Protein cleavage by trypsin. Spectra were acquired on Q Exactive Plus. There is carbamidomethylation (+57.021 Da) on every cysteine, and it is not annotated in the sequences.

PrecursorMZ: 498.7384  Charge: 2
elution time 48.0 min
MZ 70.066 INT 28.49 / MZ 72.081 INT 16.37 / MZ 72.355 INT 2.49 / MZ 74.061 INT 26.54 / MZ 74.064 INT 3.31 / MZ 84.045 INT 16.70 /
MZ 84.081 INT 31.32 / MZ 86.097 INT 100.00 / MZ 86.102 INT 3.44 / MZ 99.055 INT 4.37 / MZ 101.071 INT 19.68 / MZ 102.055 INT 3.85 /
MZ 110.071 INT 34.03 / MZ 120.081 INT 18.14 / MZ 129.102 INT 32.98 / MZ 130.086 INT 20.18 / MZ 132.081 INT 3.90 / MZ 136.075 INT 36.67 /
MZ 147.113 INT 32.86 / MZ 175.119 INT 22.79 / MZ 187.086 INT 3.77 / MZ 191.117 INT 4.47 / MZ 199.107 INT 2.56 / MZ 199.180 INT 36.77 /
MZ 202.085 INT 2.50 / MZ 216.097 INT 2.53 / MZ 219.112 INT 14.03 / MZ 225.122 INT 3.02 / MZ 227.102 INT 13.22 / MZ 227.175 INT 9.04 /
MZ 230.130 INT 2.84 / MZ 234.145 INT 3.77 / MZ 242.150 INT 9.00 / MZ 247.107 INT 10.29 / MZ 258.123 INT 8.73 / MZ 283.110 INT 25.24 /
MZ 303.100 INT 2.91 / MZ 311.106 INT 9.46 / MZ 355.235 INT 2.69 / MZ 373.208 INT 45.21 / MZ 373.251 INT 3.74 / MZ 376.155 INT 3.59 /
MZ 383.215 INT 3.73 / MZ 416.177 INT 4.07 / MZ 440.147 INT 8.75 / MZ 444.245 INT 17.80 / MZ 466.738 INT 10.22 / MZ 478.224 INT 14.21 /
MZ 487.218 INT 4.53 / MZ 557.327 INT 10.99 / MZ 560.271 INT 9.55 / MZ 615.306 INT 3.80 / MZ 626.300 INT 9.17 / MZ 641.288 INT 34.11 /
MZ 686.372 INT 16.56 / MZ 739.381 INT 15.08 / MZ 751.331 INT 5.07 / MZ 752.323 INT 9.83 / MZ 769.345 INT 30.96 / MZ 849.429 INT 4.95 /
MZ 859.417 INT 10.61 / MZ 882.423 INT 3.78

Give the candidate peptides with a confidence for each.
M[Oxidation]YELAPEK
Chance of being right: 0.99

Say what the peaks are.
y1 = 147.113 | y3 = 373.208 | y4 = 444.245 | y5 = 557.327 | y6 = 686.372 | y7 = 849.429 | b2 = 311.106 | b3 = 440.147 | y1-H2O = 129.102 | y1-NH3 = 130.086 | b2-CH4SO = 247.107 | b5-CH4SO = 560.271 | a2 = 283.110 | parent-CH4SO++ = 466.738 | P immonium = 70.066 | E-H2O immonium = 84.045 | K-NH3 immonium = 84.081 | L/I immonium = 86.097 | E immonium = 102.055 | Y immonium = 136.075

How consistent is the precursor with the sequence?
The calculated m/z equals 498.7390; accordingly, the error equals -1.1 ppm.

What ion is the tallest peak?
The peak at m/z 86.097 is L/I immonium: the immonium ion of leucine or isoleucine.

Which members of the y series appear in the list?
y1, y3, y4, y5, y6 and y7.